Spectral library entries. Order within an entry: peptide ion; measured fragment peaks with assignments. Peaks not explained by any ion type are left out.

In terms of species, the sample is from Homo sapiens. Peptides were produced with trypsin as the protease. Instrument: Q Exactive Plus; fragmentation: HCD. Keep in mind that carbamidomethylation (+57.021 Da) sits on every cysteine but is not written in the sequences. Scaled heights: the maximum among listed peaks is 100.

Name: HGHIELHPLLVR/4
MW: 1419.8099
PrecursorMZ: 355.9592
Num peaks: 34
110.0716 100 imm(H)
158.0923 2 y1-NH3
167.0929 5 a2
175.1189 20 y1
183.1489 19 internal-PL-CO
185.1640 2 internal-LV-CO
195.0872 9 b2
199.1798 5 internal-LL-CO
211.1436 6 internal-PL
213.1588 1 internal-LV
223.1545 4 internal-HI-CO
227.1743 5 internal-LL
235.1183 1 internal-HP
251.1494 5 internal-HI
257.1597 2 y2-NH3
274.1868 8 y2
287.6397 5 b5 2+
299.2072 10 y5 2+
314.1359 16 b3-H2O
324.2273 2 internal-PLL
332.1458 9 b3
344.1791 1 b6 2+
362.1791 2 internal-HIE-H2O
367.7377 2 y6 2+
370.2447 2 y3-NH3
380.1916 5 internal-HIE
387.2709 36 y3
412.7097 7 b7 2+
445.2293 2 b4
500.3549 26 y4
574.2731 11 b5
597.4097 17 y5
659.3586 4 a6
687.3574 13 b6
Confidence in the match: 99%

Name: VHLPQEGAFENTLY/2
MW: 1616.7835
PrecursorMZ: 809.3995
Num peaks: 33
101.0715 20 imm(Q)
102.0552 9 imm(E)
110.0718 37 imm(H)
120.0810 97 imm(F)
136.0762 32 imm(Y)
182.0815 23 y1
187.1435 34 internal-TL-CO
188.1030 7 internal-NT-CO
197.1279 6 internal-TL-H2O
198.0873 17 internal-NT-H2O
215.1391 18 internal-TL
216.0976 28 internal-NT
226.1192 6 internal-PQ
237.1345 85 b2
277.1175 18 internal-FE
295.1645 22 y2
350.2189 100 b3
355.1617 16 internal-PQE
391.1590 7 internal-FEN
483.2169 10 internal-PQEGA
630.2891 7 internal-PQEGAF
653.3118 6 b12-H2O 2+
653.8174 10 b12-NH3 2+
662.3203 18 b12 2+
704.3758 6 b6
761.3986 7 b7
814.4154 7 b8-H2O
832.4341 34 b8
979.4976 34 b9
1108.5334 29 b10
1222.5814 8 b11
1305.6090 18 b12-H2O
1323.6260 10 b12
Confidence in the match: 99%